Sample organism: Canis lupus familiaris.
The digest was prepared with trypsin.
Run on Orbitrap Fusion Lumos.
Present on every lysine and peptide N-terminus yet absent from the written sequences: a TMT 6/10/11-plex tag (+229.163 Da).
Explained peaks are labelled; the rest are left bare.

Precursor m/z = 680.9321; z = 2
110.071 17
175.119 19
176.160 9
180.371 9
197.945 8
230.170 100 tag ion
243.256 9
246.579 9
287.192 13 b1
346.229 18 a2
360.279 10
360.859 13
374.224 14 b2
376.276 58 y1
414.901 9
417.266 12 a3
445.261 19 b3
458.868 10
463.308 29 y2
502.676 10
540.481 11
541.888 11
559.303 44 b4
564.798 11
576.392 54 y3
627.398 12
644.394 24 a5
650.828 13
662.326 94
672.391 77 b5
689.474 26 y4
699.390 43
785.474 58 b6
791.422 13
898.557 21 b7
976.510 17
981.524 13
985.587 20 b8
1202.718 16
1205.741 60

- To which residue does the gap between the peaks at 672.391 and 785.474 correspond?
  The gap equals 113.083 and corresponds to leucine or isoleucine (L/I), which has a residue mass of 113.084.

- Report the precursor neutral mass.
  1359.850 Da, calculated as (m/z − 1.00728) × 2.

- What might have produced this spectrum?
  GSANLILSK (0.99)

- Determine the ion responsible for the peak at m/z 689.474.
  Ion y4 is the peak at m/z 689.474: the last 4 residues (ILSK), charge 1+.